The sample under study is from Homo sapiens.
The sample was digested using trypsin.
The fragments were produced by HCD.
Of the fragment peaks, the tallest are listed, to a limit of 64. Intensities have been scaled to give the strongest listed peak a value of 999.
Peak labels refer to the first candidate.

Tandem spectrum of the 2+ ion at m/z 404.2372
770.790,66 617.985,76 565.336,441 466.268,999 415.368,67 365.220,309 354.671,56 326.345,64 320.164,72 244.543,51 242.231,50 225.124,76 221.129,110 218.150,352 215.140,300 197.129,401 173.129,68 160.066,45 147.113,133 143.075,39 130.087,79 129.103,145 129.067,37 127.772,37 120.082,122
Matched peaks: {"120.08": "imm F", "129.10": "y1-H2O", "130.09": "y1-NH3", "147.11": "y1", "215.14": "a2", "218.15": "y2", "225.12": "b2-H2O", "320.16": "int(TFA)", "365.22": "y3", "466.27": "y4", "565.34": "y5"}
Suggested sequence: ELVTFAK
Probability correct: 0.99
Also possible: none found
PTMs: none
Monoisotopic mass: 806.4538 Da
Cleavages seen: 5 of 6
Protein match: Protein timeless homolog (TIMELESS, Q9UNS1)
Protein positions: 765-771
Protein's organism: Homo sapiens
Neutral mass: 806.460 Da
Order taken from the database: E1-L2